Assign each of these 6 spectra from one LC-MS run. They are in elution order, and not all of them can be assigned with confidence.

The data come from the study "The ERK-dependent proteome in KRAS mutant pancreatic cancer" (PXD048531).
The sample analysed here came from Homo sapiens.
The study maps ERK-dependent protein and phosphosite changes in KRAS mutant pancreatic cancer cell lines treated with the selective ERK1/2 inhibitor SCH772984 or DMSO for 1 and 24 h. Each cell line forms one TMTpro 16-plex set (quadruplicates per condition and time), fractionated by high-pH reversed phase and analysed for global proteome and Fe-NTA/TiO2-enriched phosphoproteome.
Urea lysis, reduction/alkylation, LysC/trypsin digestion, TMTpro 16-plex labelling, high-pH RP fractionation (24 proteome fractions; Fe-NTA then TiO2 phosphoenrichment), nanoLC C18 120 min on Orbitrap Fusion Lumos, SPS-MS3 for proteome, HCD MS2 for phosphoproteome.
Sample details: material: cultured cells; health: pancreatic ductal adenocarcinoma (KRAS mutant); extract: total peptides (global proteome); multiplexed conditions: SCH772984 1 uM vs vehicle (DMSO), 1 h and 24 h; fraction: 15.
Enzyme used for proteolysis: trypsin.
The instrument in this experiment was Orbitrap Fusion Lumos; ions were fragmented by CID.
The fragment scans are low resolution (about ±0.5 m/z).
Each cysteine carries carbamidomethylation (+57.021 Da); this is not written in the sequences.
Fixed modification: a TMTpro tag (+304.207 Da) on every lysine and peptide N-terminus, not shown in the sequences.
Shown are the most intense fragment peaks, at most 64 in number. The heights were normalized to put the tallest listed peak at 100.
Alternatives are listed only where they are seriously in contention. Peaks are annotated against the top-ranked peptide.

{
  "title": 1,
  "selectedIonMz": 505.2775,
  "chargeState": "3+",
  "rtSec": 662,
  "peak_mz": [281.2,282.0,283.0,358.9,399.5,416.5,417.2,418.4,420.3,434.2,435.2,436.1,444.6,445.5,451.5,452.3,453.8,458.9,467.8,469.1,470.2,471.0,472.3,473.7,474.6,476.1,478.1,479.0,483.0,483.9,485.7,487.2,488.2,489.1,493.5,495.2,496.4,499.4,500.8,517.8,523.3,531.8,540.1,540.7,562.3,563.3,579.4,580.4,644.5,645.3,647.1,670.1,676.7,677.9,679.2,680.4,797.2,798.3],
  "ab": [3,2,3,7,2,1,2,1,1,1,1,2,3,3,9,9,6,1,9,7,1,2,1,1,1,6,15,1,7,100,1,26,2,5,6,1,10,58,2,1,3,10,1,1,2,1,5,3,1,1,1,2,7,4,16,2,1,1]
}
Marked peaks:
parent-H2O(3+)	499.4
y7(2+)	531.8
y1	451.5
y6(2+) or b6(2+)	467.8
Hits:
  M(+15.99)QPEGAEK 80%
  another sequence or form 20%

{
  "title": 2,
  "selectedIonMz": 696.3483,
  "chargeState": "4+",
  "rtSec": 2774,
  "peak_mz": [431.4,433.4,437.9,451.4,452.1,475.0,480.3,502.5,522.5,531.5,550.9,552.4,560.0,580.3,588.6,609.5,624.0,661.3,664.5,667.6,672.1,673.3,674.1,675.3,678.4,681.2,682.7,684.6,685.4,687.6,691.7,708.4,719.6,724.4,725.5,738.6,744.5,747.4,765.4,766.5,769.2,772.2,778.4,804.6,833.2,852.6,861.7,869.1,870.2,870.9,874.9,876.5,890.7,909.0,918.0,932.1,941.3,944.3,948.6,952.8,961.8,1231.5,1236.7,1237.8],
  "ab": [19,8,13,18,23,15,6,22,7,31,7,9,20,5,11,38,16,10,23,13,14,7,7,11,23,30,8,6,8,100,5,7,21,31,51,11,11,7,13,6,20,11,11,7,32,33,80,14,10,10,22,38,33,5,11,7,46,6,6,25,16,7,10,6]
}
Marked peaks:
b13(2+) or y5	861.7
y10(2+)	725.5
y15(2+)	941.3
y3	609.5
y14(2+)	890.7
b13-H2O(2+)	852.6
y13(2+)	833.2
y7(2+)	531.5
y4	724.4
b15-H2O(2+)	952.8
b5(2+)	452.1
b6(2+)	502.5
b7(2+)	560.0
y11(2+)	769.2
y5(2+)	431.4
y1	451.4
b15(2+)	961.8
b9(2+)	624.0
y6(2+)	475.0
b4	765.4
b10(2+)	667.6
b19(3+) or y19-H2O(3+)	778.4
b14(2+)	918.0
b18(3+)	744.5
y2	552.4
b3	708.4
y15-H2O(2+)	932.1
y6	948.6
b4 M+1	766.5
b14-H2O(2+)	909.0
b2	580.3
Hits:
  QFQGHTDGASCIDISHDGTK 99%
Modifications: only the fixed ones
Precursor error: +0.1 ppm
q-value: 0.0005
Species: Homo sapiens

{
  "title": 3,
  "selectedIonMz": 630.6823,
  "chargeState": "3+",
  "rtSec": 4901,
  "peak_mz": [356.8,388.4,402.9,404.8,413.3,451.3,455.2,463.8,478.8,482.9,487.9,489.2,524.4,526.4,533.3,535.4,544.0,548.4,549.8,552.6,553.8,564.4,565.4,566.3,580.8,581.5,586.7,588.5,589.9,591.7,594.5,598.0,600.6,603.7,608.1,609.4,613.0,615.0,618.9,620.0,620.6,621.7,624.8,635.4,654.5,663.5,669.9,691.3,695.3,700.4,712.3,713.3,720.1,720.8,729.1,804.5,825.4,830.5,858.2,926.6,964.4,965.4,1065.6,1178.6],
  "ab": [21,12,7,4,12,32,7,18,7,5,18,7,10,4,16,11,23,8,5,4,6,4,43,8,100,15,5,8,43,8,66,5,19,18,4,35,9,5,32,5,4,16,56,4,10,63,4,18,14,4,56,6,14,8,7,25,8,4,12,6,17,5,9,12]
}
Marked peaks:
b8-H2O(2+)	580.8
b9(2+)	663.5
parent-H2O(3+)	624.8
y3	712.3
b8(2+)	589.9
y2	565.4
y1	451.3
b5	804.5
y6(2+)	544.0
y3(2+)	356.8
y7(2+)	600.6
b4	691.3
y5(2+)	463.8
b6	964.4
b7(2+)	533.3
y3-NH3	695.3
y4(2+)	413.3
b8	1178.6
b9-H2O(2+)	654.5
b7-H2O(2+)	524.4
b7	1065.6
y2 M+1	566.3
b10(2+)	720.8
y4	825.4
b5(2+)	402.9
y3 M+1	713.3
y5	926.6
b6(2+)	482.9
b6 M+1	965.4
Hits:
  DGTILCTLM(+15.99)NK 99%
Modifications: oxidation on M9
Precursor error: +0.2 ppm
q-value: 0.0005
Species: Homo sapiens

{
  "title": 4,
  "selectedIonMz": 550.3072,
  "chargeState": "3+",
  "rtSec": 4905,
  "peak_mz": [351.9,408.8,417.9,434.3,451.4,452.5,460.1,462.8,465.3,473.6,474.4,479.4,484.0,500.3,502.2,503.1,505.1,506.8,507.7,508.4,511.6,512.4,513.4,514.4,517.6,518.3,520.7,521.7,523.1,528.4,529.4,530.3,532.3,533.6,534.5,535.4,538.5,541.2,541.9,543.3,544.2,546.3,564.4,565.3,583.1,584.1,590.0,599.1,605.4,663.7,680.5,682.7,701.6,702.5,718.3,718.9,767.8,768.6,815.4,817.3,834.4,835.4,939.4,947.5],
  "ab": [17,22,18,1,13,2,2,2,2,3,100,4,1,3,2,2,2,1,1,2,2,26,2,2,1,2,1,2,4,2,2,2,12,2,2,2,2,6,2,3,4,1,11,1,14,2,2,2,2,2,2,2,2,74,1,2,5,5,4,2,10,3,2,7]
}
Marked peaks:
b6(2+)	474.4
y6	702.5
b5(2+)	417.9
y6(2+)	351.9
b5	834.4
b6	947.5
y7	815.4
b5 M+1	835.4
y4	518.3
Hits:
  SEISLLPSDIDR 98%
Modifications: only the fixed ones
Precursor error: -0.4 ppm
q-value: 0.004
Species: Homo sapiens

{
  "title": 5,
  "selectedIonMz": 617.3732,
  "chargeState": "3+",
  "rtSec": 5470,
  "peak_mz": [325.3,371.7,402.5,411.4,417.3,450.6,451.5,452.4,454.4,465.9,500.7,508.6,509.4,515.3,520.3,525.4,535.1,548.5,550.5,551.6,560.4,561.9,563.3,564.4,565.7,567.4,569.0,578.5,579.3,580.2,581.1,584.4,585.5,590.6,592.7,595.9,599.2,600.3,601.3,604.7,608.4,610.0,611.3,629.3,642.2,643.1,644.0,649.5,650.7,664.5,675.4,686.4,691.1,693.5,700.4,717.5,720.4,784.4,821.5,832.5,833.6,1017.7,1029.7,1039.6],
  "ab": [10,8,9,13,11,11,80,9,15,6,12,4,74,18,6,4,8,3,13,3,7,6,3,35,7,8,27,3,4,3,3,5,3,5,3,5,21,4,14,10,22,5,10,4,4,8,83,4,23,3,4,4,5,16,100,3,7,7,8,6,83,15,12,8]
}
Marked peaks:
b10(2+)	700.4
b5	833.6
b9(2+)	644.0
y1	451.5
y6(2+)	509.4
y2	564.4
b7(2+)	515.3
y3	693.5
y6	1017.7
y4(2+)	411.4
b7	1029.7
b5(2+)	417.3
y1 M+1	452.4
y4	821.5
b4	720.4
b3	560.4
b6(2+)	465.9
Hits:
  ALACIPVQELK 99%
Modifications: only the fixed ones
Precursor error: -0.8 ppm
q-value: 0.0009
Species: Homo sapiens

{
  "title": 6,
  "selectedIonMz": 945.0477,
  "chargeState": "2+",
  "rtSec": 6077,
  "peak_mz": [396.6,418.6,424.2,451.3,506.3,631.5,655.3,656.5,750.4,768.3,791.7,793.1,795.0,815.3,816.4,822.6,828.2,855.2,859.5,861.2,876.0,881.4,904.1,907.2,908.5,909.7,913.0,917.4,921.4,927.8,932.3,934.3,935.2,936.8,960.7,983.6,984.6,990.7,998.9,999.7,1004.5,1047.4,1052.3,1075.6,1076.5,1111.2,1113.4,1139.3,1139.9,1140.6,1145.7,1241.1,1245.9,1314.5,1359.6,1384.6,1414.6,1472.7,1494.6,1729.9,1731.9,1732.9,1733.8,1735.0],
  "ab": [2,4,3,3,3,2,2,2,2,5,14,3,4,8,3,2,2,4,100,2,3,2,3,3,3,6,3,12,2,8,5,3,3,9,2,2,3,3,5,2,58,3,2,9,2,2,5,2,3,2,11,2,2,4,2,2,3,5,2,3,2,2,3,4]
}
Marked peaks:
b6-H2O	990.7
y1	451.3
y5	881.4
Hits:
  LLNFDTELSTK 60%
  MMVRWLLGM(+15.99)K 10%
  another sequence or form 30%
More than one sequence is compatible with the scan.